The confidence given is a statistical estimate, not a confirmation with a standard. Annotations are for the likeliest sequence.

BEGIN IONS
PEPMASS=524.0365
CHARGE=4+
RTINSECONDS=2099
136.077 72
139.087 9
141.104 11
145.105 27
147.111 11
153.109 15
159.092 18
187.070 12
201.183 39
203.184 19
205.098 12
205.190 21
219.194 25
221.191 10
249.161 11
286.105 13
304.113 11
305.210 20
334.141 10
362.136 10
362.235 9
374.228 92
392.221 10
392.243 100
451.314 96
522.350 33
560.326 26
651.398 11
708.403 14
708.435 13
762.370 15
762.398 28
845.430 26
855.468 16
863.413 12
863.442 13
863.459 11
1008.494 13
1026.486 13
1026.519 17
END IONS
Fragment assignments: 451.314 y(1); 522.350 y(2); 651.398 y(3); 392.243 b(1); 560.326 b(3); 762.398 b(5); 863.442 b(6); 1026.519 b(7); 845.430 b(6)-H2O; 1008.494 b(7)-H2O; 187.070 internal GE; 205.098 internal FG; 286.105 internal SDT-H2O; 304.113 internal SDT; 334.141 internal FGE; 136.077 Imm-Y; 305.210 tag ion
Interpretation: [iTRAQ8plex]-SPASDTYIVFGEAK[iTRAQ8plex]
Chance of being right: 99%
PTMs: an iTRAQ 8-plex tag on the N-terminus and an iTRAQ 8-plex tag on K14 | Molecular formula: C81[13C]14H149N21[15N]2O29 | Explained intensity: 54% | Backbone bonds with an ion: 8 of 13 | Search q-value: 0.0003 | Observed mass: 2092.117 Da | Order not fixed by the main ion series: P2-A3, S4-D5, I8-G11

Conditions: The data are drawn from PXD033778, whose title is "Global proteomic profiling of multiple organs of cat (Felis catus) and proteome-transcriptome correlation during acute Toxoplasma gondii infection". Biological source: Felis catus. Conditions of this sample: time: 7 days post-infection. Cleavage enzyme: trypsin. Instrument | TripleTOF 5600.